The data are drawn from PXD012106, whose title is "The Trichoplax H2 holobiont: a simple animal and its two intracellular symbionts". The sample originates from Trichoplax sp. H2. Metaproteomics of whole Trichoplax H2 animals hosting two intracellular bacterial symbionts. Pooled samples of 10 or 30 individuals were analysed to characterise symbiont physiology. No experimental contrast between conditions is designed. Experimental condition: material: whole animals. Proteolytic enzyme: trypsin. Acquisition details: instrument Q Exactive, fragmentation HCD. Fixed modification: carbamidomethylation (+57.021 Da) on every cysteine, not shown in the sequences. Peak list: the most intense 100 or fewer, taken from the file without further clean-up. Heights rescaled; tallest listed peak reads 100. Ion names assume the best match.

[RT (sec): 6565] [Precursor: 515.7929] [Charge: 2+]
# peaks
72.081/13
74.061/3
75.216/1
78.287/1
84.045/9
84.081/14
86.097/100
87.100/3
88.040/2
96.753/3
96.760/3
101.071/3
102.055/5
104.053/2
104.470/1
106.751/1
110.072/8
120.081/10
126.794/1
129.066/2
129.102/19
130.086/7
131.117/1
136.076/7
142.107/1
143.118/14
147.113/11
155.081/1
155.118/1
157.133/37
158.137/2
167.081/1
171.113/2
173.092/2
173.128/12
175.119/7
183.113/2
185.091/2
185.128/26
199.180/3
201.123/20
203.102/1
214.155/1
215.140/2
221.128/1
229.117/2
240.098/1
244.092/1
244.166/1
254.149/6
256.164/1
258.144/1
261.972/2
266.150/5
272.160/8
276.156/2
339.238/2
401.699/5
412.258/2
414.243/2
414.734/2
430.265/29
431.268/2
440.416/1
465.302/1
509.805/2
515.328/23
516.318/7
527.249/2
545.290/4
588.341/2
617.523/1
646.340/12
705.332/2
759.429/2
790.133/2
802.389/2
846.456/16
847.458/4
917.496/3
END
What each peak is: y(1) 147.113; y(4) 430.265; y(5) 545.290; y(6) 646.340; y(7) 759.429; y(8) 846.456; y(9) 917.496; b(2) 185.128; b(3) 272.160; y(1)-H2O 129.102; y(1)-NH3 130.086; y(4)-H2O 412.258; b(3)-H2O 254.149; a(2) 157.133; a(3) 244.166; internal PS-H2O 167.081; internal SI-CO 173.128; internal SI-H2O 183.113; internal PS 185.091; internal SI 201.123; internal IT 215.140; immonium V 72.081; immonium T 74.061; immonium K-NH3 84.081; immonium L/I 86.097; immonium D 88.040; immonium L/I iso1 87.100; a(2) iso1 158.137; y(4) iso1 431.268; y(8) iso1 847.458
First choice: LASITDPSVK [confident]
Modified residues: none
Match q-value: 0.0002
Neutral mass: 1029.571 Da
Stretches of unproven order: P7-V9